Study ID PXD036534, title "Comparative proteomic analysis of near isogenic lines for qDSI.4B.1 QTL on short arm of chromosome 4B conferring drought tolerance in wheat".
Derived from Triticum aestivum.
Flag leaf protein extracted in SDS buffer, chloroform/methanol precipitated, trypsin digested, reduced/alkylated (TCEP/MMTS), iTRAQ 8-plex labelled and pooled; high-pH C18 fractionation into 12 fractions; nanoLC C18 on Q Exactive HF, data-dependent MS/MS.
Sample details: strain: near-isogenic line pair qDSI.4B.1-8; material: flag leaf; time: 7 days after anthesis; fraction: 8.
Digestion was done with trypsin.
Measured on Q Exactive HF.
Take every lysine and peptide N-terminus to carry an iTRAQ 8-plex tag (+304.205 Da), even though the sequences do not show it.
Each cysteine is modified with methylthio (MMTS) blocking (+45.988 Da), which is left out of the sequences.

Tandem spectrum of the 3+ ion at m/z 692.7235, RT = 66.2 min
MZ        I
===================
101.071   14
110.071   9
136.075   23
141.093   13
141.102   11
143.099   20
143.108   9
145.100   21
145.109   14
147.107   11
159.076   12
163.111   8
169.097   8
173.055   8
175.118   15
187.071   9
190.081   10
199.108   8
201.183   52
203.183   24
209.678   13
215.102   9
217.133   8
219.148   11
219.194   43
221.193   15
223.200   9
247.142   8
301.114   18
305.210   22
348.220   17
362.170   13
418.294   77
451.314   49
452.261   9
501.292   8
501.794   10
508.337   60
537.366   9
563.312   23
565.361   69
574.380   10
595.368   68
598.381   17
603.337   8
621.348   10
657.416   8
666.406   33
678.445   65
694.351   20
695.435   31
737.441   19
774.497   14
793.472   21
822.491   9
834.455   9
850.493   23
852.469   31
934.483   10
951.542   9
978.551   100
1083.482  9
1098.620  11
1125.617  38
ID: LFINGEFVDAASGK - 99%
Modifications: only the fixed ones
Chemical formula: C81[13C]14H150N22[15N]2O27
Theoretical neutral mass: 2075.1513 Da
Mass error: -1.2 ppm
Matched intensity: 54%
Cleavages seen: 11 of 13
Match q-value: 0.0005
Order not shown by the fragments: N4-E6
Fragment annotation: 978.55 is b6, 418.29 is b1, 565.36 is b2, 595.37 is y3, 678.45 is b3, 508.34 is y2, 451.31 is y1, 1125.62 is b7, 666.41 is y4, 852.47 is y6, 305.21 is whole tag, 737.44 is y5, 301.11 is internal NGE, 362.17 is internal FVD, 159.08 is internal AS, 219.15 is internal FV-CO, 537.37 is a2, 215.10 is internal VD, 951.54 is y7, 187.07 is internal GE, 834.46 is y6-H2O, 247.14 is internal FV
Likely also present: GTGTANQCPTIDGGVDSFPFK, 4+, precursor 692.35. Ions: 598.38 is y2, 621.35 is b4, 695.44 is y3, 934.48 is b7, 1083.48 is b8